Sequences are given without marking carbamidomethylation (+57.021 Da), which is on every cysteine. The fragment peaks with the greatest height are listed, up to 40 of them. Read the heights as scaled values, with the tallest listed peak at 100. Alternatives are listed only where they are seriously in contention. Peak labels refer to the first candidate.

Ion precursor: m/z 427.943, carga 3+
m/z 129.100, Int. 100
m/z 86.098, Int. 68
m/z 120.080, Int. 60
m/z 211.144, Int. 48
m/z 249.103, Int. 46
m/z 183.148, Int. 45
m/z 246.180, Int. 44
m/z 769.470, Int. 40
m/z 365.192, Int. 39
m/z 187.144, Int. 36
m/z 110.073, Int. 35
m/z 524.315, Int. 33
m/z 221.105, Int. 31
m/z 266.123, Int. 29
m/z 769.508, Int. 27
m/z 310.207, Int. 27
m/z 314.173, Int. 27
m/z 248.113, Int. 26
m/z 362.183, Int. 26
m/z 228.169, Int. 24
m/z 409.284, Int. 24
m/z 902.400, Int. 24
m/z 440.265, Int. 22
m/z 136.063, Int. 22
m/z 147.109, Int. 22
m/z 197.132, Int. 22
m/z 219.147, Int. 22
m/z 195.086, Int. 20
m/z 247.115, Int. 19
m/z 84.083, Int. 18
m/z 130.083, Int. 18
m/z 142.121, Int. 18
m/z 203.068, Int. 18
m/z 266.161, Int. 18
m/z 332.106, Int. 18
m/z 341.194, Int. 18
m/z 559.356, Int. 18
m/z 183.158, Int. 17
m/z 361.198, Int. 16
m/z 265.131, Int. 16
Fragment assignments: imm L/I at 86.098, a2 at 187.144, b2-H2O at 197.132, y2-H2O at 228.169, y2 at 246.180, y5 at 559.356, y7 at 769.470
Best candidate: LTAVKPIVVDVK, probability 90%
Mods: none
Molecular formula: C60H108N14O16
Explained intensity: 21%
Backbone bonds with an ion: 3 of 11
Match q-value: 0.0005
Precursor neutral mass: 1280.807 Da
Stretches of unproven order: L1-K5, P6-I7, V8-D10, V11-K12

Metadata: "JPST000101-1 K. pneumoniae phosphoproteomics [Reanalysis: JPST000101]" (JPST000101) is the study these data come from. The sample was sourced from Klebsiella pneumoniae. Recorded for this sample: extract: phosphopeptide enrichment. Peptides were produced with trypsin as the protease. Measured on TripleTOF 5600.